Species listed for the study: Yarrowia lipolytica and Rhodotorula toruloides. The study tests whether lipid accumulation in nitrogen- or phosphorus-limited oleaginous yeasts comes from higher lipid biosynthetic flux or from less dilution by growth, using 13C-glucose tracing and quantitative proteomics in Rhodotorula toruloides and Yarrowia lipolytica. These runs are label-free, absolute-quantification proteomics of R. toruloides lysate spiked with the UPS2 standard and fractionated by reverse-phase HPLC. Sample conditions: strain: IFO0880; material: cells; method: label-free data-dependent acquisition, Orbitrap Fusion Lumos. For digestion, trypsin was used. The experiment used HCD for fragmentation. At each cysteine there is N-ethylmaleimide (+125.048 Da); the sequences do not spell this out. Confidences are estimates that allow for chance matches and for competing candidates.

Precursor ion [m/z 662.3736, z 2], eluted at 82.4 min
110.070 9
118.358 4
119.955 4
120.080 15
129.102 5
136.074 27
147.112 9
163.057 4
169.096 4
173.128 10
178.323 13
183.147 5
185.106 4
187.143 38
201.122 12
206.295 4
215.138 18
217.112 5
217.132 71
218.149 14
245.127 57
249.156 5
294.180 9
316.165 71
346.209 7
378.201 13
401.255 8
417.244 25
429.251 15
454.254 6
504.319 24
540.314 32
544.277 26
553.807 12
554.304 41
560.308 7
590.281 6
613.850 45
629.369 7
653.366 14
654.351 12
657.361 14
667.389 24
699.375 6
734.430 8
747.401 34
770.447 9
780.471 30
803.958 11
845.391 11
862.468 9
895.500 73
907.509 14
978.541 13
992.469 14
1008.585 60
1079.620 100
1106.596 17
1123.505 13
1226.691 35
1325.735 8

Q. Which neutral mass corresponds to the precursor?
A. It comes to 1322.733 Da, via (m/z − 1.00728) × 2.

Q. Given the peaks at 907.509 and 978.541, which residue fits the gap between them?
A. The spacing of 71.032 matches alanine (A), whose residue mass is 71.037.

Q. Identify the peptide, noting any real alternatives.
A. PFALDLLHAQAK (high)

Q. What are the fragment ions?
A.
147.11 → y1
218.15 → y2
346.21 → y3
417.24 → y4
554.30 → y5
667.39 → y6
780.47 → y7
895.50 → y8
1008.59 → y9
1079.62 → y10
540.31 → y10^2
1226.69 → y11
613.85 → y11^2
245.13 → b2
316.17 → b3
429.25 → b4
544.28 → b5
657.36 → b6
770.45 → b7
907.51 → b8
454.25 → b8^2
978.54 → b9
1106.60 → b10
553.81 → b10^2
129.10 → y1-18
201.12 → y2-17
217.13 → a2
401.26 → a4
629.37 → a6
653.37 → prec-18^2
110.07 → H immonium
120.08 → F immonium

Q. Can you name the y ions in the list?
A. y1, y2, y3, y4, y5, y6, y7, y8, y9, y10 and y11.

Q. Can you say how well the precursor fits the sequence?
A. The expected m/z is 662.3746, making the error -1.5 ppm.